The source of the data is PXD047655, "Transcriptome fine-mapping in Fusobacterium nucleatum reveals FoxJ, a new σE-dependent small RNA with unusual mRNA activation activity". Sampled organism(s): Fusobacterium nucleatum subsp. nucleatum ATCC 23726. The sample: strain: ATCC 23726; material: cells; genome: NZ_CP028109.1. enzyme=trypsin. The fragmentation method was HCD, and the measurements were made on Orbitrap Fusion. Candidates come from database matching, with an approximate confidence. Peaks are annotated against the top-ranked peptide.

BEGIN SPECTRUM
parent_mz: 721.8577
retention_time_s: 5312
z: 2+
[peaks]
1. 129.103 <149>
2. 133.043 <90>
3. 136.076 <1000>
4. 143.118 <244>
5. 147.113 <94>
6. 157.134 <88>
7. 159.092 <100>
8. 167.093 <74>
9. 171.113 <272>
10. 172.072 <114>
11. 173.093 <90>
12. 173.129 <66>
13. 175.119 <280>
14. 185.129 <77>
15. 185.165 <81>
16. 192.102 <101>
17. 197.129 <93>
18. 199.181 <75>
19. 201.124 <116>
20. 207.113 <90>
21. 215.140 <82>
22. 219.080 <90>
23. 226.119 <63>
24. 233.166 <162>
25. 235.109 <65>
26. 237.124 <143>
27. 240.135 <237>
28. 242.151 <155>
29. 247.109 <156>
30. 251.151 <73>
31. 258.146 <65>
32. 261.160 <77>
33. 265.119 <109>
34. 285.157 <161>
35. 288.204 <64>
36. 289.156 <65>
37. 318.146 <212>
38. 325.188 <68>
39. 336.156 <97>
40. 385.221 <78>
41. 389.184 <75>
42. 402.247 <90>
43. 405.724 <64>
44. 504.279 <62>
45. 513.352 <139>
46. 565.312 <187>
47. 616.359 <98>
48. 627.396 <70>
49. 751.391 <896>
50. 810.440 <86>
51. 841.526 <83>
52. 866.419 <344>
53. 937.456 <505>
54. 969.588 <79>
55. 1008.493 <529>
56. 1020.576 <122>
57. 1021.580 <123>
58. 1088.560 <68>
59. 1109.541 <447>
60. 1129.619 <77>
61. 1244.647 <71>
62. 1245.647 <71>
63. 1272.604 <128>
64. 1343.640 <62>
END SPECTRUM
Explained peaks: 175.12 [y1 +R]; 288.20 [y2 +L]; 402.25 [y3 +N]; 565.31 [y4 +Y]; 751.39 [y5 +W]; 866.42 [y6 +D]; 937.46 [y7 +A]; 1008.49 [y8 +A]; 1109.54 [y9 +T]; 1272.60 [y10 +Y]; 1343.64 [y11 +A]; 171.11 [b2 +VA]; 385.22 [y3-NH3]; 143.12 [a2]; 173.09 [int TA]; 207.11 [int AY-CO]; 235.11 [int AY]; 237.12 [int YT-CO]; 247.11 [int YT-H2O]; 265.12 [int YT]; 318.15 [int AYT-H2O]; 336.16 [int AYT]; 136.08 [imm Y]; 159.09 [imm W]
Peptide: VAYTAADWYNLR - 99%
Modified residues: none
Precursor error: +1.3 ppm
Protein match: Autotransporter beta-domain protein (HMPREF0397_0697, D5RBW2)
Species: Fusobacterium nucleatum
Residues the ladder does not order: none